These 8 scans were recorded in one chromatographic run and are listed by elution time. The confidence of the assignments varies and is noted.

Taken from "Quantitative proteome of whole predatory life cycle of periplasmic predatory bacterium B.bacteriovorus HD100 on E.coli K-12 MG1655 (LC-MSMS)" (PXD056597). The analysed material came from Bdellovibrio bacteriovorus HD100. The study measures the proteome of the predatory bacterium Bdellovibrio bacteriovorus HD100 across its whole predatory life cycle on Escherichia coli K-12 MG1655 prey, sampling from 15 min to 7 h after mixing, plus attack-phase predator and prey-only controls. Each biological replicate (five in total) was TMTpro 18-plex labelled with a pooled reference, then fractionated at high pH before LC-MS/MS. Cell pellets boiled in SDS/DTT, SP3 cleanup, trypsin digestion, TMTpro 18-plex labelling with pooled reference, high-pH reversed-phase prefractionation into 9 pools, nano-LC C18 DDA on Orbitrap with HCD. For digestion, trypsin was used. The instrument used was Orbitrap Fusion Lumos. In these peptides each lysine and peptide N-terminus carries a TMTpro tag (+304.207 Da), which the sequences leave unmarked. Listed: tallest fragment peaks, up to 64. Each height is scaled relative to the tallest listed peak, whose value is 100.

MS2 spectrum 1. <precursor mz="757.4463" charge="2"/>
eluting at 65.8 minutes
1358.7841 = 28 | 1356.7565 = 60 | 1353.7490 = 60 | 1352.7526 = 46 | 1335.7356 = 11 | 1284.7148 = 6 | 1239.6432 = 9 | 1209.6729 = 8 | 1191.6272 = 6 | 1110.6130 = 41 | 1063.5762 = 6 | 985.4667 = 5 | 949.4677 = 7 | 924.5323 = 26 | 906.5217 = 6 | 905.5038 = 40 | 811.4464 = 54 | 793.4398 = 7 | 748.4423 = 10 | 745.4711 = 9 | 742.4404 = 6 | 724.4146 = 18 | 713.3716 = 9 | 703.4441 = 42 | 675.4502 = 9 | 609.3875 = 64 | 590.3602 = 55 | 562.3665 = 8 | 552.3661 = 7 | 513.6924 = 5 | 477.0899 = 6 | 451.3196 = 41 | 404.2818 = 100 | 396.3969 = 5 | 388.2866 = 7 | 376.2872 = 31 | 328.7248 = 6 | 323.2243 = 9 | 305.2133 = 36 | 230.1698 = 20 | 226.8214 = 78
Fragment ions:
y1 +K: 451.3196
y2 +T: 552.3661
y3 +G: 609.3875
y4 +D: 724.4146
y5 +S: 811.4464
y6 +I: 924.5323
y7 +W: 1110.6130
b1 +V: 404.2818
b2 +W: 590.3602
b3 +I: 703.4441
b5 +SD: 905.5038
b7 +GT: 1063.5762
y5-H2O: 793.4398
y6-H2O: 906.5217
a1: 376.2872
a2: 562.3665
a3: 675.4502
precursor-H2O++: 748.4423
tag ion: 305.2133
Assignment: VWISDGTK - confident
Elemental formula: C57[13C]14H114N12[15N]4O19; Observed mass: 1512.878 Da

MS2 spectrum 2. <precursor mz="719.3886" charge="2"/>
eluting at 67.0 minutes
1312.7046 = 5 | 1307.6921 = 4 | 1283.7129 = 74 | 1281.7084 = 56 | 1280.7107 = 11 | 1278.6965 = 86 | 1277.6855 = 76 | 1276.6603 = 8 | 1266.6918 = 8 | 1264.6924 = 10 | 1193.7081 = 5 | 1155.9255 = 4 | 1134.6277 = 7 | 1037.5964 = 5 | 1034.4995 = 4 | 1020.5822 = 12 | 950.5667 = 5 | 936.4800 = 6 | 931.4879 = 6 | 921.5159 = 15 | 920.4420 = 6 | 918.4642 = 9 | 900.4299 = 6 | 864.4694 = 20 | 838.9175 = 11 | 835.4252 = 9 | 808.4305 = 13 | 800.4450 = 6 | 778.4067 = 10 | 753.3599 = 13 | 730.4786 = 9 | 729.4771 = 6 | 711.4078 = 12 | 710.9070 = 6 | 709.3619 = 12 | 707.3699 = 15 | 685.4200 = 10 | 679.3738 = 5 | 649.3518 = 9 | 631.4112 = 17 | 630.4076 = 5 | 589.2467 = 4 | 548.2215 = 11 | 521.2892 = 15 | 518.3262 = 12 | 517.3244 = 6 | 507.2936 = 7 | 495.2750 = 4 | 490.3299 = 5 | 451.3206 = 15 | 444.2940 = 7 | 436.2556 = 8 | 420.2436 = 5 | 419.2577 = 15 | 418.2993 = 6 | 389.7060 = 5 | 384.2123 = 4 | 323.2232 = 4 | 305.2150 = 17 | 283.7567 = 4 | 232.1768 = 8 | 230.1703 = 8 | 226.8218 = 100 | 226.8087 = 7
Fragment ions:
y1 +K: 451.3206
y3 +FS: 685.4200
y4 +D: 800.4450
y5 +M: 931.4879
b1 +M: 436.2556
b2 +A: 507.2936
b4 +MD: 753.3599
b5 +F: 900.4299
tag ion: 305.2150
Assignment: MAMDFSK - probable
Elemental formula: C51[13C]14H106N10[15N]4O17S2; Observed mass: 1436.763 Da
Another precursor seems to contribute: NVLVGYSLGGR (2+, m/z 719.92): b2 518.3262, b3 631.4112, y7 709.3619, b4 730.4786, y8 808.4305, y9 921.5159, b6 950.5667, y10 1020.5822, b7 1037.5964

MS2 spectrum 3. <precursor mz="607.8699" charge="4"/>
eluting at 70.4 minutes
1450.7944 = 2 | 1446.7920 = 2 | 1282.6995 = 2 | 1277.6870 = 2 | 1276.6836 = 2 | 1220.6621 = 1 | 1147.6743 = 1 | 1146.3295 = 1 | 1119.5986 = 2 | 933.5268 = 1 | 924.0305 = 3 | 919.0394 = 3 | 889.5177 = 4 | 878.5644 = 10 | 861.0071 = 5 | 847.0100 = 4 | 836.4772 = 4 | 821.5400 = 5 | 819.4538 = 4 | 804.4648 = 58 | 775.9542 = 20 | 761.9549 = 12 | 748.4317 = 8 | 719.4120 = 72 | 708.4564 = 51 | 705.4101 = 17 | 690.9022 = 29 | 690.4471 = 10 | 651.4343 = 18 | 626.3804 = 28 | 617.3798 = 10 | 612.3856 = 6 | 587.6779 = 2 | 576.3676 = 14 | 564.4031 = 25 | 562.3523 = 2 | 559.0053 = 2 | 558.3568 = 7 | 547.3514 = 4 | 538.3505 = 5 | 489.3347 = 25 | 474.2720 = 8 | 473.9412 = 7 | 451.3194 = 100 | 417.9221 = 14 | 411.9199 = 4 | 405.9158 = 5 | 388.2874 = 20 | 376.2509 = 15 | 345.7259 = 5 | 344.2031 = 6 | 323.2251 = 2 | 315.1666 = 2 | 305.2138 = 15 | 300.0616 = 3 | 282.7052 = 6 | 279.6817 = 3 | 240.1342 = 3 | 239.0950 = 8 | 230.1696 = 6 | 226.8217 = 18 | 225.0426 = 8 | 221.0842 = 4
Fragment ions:
y1 +K: 451.3194
y2 +L: 564.4031
y2++: 282.7052
y3 +S: 651.4343
y4 +G: 708.4564
y5 +L: 821.5400
y6 +G: 878.5644
b1 +A: 376.2509
b2 +L: 489.3347
b3 +S: 576.3676
b4 +E: 705.4101
b5 +N: 819.4538
b6++ +K: 626.3804
b7++ +E: 690.9022
b8++ +G: 719.4120
b9++ +L: 775.9542
b10++ +G: 804.4648
b11++ +L: 861.0071
b12++ +G: 889.5177
y4-H2O: 690.4471
y4-H2O++: 345.7259
b3-H2O: 558.3568
b6-H2O++: 617.3798
b13-H2O++: 924.0305
int GLGS: 315.1666
int NK: 547.3514
int KE: 562.3523
tag ion: 305.2138
Assignment: ALSENKEGLGLGSLK - confident
Elemental formula: C89[13C]21H189N21[15N]6O32; Observed mass: 2427.450 Da

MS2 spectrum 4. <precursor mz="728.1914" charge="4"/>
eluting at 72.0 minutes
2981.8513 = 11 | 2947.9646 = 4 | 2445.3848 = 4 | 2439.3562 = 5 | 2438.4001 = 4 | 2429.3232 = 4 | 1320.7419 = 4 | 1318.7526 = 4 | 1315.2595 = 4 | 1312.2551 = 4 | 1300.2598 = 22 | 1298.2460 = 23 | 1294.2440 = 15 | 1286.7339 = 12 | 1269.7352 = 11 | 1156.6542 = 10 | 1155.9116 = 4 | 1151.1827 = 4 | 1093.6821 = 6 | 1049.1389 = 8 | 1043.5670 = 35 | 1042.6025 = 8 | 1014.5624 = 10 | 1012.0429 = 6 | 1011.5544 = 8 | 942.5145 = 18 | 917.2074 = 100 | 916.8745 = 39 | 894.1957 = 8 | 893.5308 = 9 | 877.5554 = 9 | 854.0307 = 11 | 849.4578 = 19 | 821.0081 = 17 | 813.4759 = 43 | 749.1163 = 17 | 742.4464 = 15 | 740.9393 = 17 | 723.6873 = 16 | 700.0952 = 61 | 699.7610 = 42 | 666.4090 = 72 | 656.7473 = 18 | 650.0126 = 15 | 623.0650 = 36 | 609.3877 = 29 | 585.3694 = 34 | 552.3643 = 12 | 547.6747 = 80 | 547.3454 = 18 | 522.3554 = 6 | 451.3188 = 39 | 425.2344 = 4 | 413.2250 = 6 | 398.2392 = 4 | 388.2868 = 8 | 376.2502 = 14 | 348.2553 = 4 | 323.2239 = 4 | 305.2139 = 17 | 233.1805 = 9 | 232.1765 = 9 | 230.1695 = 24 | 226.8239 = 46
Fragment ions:
y1 +K: 451.3188
y2 +T: 552.3643
y3 +G: 609.3877
y4 +G: 666.4090
y5 +F: 813.4759
y6 +E: 942.5145
y7 +T: 1043.5670
y8 +I: 1156.6542
y9 +I: 1269.7352
b1 +A: 376.2502
b5: 1093.6821
b5++: 547.3454
b7++ +KD: 821.0081
b7+++: 547.6747
b8++ +I: 877.5554
b8+++: 585.3694
b9+++ +I: 623.0650
b10+++ +T: 656.7473
b11++ +E: 1049.1389
b11+++: 699.7610
b13++ +FG: 1151.1827
y5-H2O++: 398.2392
a1: 348.2553
precursor-H2O++++: 723.6873
tag ion: 305.2139
b11+++ isotope: 700.0952
Assignment: AGLKDKDIITEFGGTK - confident
Elemental formula: C107[13C]28H225N23[15N]8O37; Observed mass: 2908.736 Da

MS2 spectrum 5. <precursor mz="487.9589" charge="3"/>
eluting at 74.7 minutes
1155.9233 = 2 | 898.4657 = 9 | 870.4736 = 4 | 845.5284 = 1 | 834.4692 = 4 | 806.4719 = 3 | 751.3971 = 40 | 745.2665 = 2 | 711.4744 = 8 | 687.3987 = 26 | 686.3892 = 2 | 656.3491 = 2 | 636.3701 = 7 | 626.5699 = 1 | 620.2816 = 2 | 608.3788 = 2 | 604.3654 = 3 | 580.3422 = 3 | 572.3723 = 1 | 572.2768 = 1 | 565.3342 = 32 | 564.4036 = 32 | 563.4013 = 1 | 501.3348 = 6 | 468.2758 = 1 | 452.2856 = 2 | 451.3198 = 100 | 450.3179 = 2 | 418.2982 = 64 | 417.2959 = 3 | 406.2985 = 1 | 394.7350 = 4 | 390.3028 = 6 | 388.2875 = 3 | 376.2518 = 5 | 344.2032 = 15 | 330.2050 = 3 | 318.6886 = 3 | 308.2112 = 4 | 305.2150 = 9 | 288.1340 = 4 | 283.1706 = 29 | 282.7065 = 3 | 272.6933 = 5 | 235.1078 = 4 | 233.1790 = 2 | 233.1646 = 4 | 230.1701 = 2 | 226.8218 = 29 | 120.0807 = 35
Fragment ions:
y1 +K: 451.3198
y2 +L: 564.4036
y2++: 282.7065
y3 +F: 711.4744
b1 +L: 418.2982
b2 +M[Oxidation]: 565.3342
b3 +A: 636.3701
b4 +D: 751.3971
b5 +F: 898.4657
b2-CH4SO: 501.3348
b3-CH4SO: 572.3723
b4-CH4SO: 687.3987
b5-CH4SO: 834.4692
a1: 390.3028
a3: 608.3788
a5: 870.4736
Imm-F: 120.0807
tag ion: 305.2150
Assignment: LM[Oxidation]ADFLK - confident
Elemental formula: C55[13C]14H114N10[15N]4O17S; Observed mass: 1460.855 Da

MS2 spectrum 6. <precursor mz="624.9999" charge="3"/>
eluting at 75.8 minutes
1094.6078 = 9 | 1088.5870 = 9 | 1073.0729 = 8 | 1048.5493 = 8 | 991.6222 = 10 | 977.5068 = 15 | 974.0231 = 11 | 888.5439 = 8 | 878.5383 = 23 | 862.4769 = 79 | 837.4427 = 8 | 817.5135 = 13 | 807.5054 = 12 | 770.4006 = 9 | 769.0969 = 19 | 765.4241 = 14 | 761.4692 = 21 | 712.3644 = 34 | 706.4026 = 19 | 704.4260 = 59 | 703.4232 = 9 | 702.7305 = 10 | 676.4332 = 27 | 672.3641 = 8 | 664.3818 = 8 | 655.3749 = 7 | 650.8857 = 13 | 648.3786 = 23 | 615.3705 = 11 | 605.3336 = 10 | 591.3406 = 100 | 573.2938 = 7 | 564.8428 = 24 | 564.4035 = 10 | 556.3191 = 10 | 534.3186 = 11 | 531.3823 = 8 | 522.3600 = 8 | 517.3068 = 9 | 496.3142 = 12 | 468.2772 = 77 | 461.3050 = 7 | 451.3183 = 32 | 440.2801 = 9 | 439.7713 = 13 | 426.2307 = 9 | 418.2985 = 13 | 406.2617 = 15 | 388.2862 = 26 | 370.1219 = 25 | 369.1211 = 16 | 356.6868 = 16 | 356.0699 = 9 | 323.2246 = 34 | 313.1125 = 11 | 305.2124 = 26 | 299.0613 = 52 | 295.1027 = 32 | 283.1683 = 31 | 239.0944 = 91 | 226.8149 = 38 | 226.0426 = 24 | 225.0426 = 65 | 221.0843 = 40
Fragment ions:
y4: 517.3068
y5 +F: 664.3818
y6 +T: 765.4241
y7 +P: 862.4769
y8 +D: 977.5068
y9 +A: 1048.5493
b1 +Y: 468.2772
b3 +PM[Oxidation]: 712.3644
a1: 440.2801
tag ion: 305.2124
Assignment: YPM[Oxidation]LADPTFQLTR - confident
Elemental formula: C79[13C]7H134N18[15N]2O24S; Observed mass: 1871.978 Da

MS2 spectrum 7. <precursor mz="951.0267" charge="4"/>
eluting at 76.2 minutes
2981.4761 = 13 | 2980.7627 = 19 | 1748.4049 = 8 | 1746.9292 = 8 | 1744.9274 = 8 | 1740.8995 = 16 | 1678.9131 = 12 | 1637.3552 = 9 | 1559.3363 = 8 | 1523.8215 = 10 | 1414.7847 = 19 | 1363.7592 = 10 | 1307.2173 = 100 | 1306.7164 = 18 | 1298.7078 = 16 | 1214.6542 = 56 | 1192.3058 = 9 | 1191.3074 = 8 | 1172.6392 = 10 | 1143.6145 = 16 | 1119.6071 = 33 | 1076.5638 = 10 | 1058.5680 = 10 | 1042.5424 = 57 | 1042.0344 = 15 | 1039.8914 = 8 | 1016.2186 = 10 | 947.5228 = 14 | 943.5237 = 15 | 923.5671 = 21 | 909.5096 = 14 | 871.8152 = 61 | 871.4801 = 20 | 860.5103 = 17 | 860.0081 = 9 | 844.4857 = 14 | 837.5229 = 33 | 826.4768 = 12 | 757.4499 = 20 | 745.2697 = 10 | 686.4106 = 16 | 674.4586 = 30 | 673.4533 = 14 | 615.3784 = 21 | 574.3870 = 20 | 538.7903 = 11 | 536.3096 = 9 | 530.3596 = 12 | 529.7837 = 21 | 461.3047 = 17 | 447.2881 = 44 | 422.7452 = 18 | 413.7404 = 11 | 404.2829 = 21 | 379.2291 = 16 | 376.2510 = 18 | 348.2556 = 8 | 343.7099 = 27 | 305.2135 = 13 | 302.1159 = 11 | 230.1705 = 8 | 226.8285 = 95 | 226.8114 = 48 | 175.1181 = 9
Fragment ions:
y1 +R: 175.1181
y20++: 1042.0344
y22++ +PK: 1306.7164
y22+++: 871.4801
b1 +A: 376.2510
b2 +A: 447.2881
b4 +PA: 615.3784
b5 +A: 686.4106
b6 +A: 757.4499
b7 +S: 844.4857
b9 +MT: 1076.5638
b12++ +IPK: 860.0081
b7-H2O: 826.4768
b9-H2O: 1058.5680
a1: 348.2556
tag ion: 305.2135
b12++ isotope: 860.5103
Assignment: AAPAAASMTIPKPAYQGPAGAAEERVPMIGIR - probable
Elemental formula: C156[13C]14H280N42[15N]4O47S2; Observed mass: 3800.078 Da

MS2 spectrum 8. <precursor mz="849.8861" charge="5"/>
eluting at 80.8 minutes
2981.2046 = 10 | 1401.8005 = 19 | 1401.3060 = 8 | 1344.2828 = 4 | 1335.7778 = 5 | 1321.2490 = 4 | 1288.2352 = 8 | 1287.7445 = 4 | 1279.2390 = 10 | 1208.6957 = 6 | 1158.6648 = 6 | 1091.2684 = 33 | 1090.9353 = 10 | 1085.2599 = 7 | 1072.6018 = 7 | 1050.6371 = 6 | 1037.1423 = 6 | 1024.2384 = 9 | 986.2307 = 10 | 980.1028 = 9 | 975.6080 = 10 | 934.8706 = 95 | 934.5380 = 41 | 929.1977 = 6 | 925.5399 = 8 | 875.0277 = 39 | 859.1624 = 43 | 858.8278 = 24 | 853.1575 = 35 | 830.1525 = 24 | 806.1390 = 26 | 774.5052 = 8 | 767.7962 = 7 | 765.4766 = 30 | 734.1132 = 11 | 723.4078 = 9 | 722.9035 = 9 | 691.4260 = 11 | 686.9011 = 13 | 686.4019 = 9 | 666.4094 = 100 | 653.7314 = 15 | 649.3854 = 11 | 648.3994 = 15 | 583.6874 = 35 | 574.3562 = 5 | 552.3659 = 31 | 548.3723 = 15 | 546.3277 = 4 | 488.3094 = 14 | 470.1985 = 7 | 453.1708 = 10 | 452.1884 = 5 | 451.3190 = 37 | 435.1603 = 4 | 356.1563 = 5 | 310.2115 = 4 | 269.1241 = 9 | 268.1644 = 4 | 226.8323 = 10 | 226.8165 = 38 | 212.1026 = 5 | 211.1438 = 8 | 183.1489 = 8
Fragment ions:
y1 +K: 451.3190
y2 +T: 552.3659
y3 +N: 666.4094
y4 +V: 765.4766
y6 +PL: 975.6080
y6++: 488.3094
y12++: 722.9035
b10++: 875.0277
b10+++: 583.6874
b12++ +PL: 980.1028
b12+++: 653.7314
b13+++ +L: 691.4260
b14+++ +Q: 734.1132
b15+++ +T: 767.7962
b16++ +D: 1208.6957
b16+++: 806.1390
b18++ +AS: 1287.7445
b18+++: 858.8278
b19++ +I: 1344.2828
b20++ +N: 1401.3060
b20+++: 934.5380
b26+++: 1090.9353
y3-H2O: 648.3994
y3-NH3: 649.3854
b7-NH3: 1072.6018
b19-NH3++: 1335.7778
int IP-CO: 183.1489
int IP: 211.1438
int NP: 212.1026
int GPL: 268.1644
int NPG: 269.1241
int PLV: 310.2115
int PGNS: 356.1563
int PGNSGG: 470.1985
y12++ isotope: 723.4078
b18+++ isotope: 859.1624
b20+++ isotope: 934.8706
b26+++ isotope: 1091.2684
b18++ isotope: 1288.2352
b20++ isotope: 1401.8005
Assignment: GRDITEINKIPLLQTDASINPGNSGGPLVNTK - likely / GRDITEINKIPLIQTDASINPGNSGGPLVNTK - unlikely
The sequence fits with Ile and with Leu.
Observed mass: 4244.394 Da